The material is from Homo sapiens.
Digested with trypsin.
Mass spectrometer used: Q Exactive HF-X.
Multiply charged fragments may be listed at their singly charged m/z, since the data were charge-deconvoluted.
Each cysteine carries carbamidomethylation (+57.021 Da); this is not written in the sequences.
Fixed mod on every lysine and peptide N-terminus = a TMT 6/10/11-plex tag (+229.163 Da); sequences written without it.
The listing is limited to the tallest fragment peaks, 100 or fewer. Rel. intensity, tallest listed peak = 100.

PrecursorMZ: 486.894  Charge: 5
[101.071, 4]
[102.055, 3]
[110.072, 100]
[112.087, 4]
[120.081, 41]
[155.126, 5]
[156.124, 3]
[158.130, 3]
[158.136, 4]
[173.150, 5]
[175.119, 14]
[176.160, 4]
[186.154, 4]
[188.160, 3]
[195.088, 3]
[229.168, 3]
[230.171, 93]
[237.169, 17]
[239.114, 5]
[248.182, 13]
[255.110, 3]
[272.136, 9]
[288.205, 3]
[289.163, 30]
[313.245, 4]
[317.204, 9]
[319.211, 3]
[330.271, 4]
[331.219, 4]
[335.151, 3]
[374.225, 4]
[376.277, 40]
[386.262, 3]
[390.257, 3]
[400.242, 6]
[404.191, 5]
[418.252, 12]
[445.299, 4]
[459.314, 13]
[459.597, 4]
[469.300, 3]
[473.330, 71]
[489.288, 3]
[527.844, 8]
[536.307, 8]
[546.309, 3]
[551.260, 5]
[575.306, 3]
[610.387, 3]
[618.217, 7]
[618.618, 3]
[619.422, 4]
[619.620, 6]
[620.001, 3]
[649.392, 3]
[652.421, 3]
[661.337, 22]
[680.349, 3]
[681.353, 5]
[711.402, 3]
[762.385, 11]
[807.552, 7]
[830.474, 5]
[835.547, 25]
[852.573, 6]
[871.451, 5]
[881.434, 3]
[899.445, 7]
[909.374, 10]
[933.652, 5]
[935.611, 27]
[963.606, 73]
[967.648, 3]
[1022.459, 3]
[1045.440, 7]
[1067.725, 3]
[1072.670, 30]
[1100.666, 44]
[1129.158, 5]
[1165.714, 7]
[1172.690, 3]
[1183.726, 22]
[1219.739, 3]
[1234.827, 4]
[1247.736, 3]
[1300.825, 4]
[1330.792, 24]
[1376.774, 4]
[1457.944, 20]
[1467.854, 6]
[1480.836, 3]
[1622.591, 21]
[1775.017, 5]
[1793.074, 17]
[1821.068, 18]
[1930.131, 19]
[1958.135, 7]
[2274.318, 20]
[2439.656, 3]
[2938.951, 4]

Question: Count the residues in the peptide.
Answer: 12 residues long.

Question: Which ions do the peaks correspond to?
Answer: {"376.277": "y1 +K", "473.330": "y2 +P", "237.169": "y2++", "610.387": "y3 +H", "967.648": "y4 +K", "527.844": "y5++ +S", "1183.726": "y6 +E", "1330.792": "y7 +F", "1467.854": "y8 +H", "331.219": "b1 +T", "835.547": "b3 +FK", "963.606": "b4 +Q", "1100.666": "b5 +H", "1247.736": "b6 +F", "1376.774": "b7 +E", "459.597": "b7+++", "1821.068": "b9 +SK", "1958.135": "b10 +H", "1165.714": "y6-H2O", "807.552": "a3", "935.611": "a4", "1072.670": "a5", "1219.739": "a6", "1793.074": "a9", "1930.131": "a10", "445.299": "int(SK)", "711.402": "int(ESKH)", "101.071": "imm. Q", "102.055": "imm. E", "110.072": "imm. H", "120.081": "imm. F", "230.171": "tag ion"}

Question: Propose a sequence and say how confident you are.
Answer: TFKQHFESKHPK
Reliability: firm

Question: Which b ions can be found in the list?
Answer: b1, b3, b4, b5, b6, b7, b9 and b10.